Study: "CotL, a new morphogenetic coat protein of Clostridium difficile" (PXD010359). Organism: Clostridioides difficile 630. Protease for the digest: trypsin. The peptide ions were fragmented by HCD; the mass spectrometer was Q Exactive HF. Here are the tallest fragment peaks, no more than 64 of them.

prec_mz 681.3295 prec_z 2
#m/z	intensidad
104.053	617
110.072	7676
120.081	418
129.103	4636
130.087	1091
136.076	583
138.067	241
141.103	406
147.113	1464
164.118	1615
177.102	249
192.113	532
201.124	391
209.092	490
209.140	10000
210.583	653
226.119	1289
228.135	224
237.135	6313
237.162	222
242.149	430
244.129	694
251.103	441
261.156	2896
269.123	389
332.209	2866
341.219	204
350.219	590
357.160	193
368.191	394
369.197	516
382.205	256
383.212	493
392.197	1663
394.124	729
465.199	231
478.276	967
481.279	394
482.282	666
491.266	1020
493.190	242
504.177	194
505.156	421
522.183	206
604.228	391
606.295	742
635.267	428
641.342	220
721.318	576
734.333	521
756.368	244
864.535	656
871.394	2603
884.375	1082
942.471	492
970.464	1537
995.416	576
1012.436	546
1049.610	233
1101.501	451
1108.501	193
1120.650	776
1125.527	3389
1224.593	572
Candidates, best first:
* HVLQYDDVMNK (prob. 99%)
Monoisotopic mass: 1360.6445 Da | Error: -0.1 ppm | Bond coverage: 10 of 10 | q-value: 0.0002 | Protein's organism: Clostridioides difficile | Measured neutral mass: 1360.644 Da
Identified fragments:
147.113  y1 +K
261.156  y2 +N
392.197  y3 +M
491.266  y4 +V
606.295  y5 +D
721.318  y6 +D
884.375  y7 +Y
1012.436  y8 +Q
1125.527  y9 +L
1224.593  y10 +V
237.135  b2 +HV
350.219  b3 +L
478.276  b4 +Q
641.342  b5 +Y
756.368  b6 +D
871.394  b7 +D
970.464  b8 +V
1101.501  b9 +M
129.103  y1-H2O
130.087  y1-NH3
244.129  y2-NH3
995.416  y8-NH3
1108.501  y9-NH3
332.209  b3-H2O
209.140  a2
942.471  a8
242.149  internal-LQ
341.219  internal-VLQ
394.124  internal-YDD
493.190  internal-YDDV
522.183  internal-QYDD
104.053  imm. M
110.072  imm. H
136.076  imm. Y